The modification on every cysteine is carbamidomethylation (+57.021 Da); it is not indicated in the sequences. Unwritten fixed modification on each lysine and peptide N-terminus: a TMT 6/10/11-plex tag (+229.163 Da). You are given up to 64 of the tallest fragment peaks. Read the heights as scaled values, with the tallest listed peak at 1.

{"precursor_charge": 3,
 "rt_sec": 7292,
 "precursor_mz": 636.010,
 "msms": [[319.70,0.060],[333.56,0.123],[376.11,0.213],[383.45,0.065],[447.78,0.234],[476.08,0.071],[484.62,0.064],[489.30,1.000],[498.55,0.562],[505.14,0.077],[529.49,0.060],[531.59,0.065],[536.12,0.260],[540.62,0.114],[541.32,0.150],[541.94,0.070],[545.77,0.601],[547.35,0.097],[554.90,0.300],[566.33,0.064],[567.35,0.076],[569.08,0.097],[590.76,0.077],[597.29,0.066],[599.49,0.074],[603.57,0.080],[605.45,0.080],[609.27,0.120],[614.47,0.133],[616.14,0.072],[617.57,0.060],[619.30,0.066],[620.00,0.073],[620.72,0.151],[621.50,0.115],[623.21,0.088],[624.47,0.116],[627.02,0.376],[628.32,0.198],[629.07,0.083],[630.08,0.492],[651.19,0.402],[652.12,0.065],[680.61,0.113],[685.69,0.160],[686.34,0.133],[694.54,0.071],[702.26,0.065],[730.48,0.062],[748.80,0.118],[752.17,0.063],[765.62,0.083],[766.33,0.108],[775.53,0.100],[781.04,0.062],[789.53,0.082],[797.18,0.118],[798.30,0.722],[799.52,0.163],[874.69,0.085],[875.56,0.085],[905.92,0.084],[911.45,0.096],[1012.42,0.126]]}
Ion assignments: 333.56 b(4)++, 376.11 y(1), 447.78 b(6)++, 489.30 b(7)-H2O++, 498.55 b(7)++, 536.12 y(2), 545.77 b(8)-H2O++, 554.90 b(8)++, 619.30 b(9)-H2O++, 620.72 y(8)++, 628.32 b(9)++, 630.08 p-H2O+++, 651.19 y(3), 652.12 y(3) isotope, 685.69 b(10)++, 798.30 y(4), 911.45 y(5), 1012.42 y(6)
Top hit: ELGHVETIFDCK
Reliability: 0.99
Modified residues: only the fixed ones; Chemical formula: C79[13C]8H138N18[15N]2O25S; Share of listed intensity explained: 57%; Bonds covered: 7 of 11; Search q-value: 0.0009; From protein: WD repeat domain 17 (Wdr17, E9Q271); Organism: Mus musculus

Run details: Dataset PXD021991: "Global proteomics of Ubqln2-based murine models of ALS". Organisms in this study: Homo sapiens and Mus musculus. For digestion, trypsin was used. Ions fragmented via CID. Fragment masses are of low resolution, good to about 0.5 m/z.